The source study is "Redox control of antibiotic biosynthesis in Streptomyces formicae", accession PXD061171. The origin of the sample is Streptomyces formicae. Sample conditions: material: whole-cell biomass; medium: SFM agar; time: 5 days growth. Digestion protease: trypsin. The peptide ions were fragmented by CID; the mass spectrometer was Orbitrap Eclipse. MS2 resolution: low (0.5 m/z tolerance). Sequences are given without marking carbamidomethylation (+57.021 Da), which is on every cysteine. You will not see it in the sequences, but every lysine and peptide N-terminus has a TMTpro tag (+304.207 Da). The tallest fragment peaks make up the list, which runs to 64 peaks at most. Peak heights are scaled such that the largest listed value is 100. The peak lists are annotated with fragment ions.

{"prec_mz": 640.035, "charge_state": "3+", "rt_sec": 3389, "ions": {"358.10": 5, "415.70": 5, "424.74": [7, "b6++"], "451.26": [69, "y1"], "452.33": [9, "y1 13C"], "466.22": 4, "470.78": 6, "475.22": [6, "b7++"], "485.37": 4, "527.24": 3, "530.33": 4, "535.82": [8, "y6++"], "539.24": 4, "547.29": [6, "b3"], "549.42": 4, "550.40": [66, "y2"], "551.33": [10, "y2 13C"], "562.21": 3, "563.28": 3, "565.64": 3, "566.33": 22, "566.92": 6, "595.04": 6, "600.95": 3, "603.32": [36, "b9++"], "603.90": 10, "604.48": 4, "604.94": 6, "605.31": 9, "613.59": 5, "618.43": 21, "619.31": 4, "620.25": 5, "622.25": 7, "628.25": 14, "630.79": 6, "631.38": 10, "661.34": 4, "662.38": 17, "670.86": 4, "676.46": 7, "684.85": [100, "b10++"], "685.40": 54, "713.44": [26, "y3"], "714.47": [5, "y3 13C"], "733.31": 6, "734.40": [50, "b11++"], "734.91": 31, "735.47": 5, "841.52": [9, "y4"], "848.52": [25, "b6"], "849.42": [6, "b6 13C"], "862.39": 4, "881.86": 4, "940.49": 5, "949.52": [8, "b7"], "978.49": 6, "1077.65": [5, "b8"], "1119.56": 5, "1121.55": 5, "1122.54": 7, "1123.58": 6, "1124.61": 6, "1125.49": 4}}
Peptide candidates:
1. QGGSTITQQYVK | 0.99
Theoretical neutral mass: 1917.0817 Da | Intensity explained: 55% | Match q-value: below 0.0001 | Precursor neutral mass: 1917.083 Da | Order taken from the database: Q1-G3, S4-I6